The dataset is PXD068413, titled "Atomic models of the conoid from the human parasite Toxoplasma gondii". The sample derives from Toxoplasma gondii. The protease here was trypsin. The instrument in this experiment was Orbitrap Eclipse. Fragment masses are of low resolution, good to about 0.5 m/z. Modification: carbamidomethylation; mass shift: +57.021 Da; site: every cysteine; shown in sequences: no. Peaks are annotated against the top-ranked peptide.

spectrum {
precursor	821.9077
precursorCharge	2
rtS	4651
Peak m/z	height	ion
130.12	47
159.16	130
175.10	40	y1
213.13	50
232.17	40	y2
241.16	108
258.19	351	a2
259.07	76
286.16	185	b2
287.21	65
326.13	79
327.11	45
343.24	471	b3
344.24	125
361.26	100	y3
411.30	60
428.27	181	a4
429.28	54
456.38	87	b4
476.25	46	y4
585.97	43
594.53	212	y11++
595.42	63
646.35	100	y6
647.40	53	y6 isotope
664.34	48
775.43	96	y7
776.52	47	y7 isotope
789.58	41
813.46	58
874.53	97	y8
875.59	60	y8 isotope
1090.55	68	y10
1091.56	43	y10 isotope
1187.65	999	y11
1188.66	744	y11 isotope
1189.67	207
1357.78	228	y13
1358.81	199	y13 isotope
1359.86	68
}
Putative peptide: WVGLPSEVEGLDEGR (0.99)
Mods: none
Chemical formula: C72H111N19O25
Calculated mass: 1641.7999 Da
Mass error: +0.6 ppm
Explained intensity: 76%
Bond coverage: 11 of 14
From protein: B-box zinc finger domain-containing protein (TGME49_242320, A0A125YZK2)
Observed mass: 1641.801 Da
Order taken from the database: W1-V2, S6-E7, G10-L11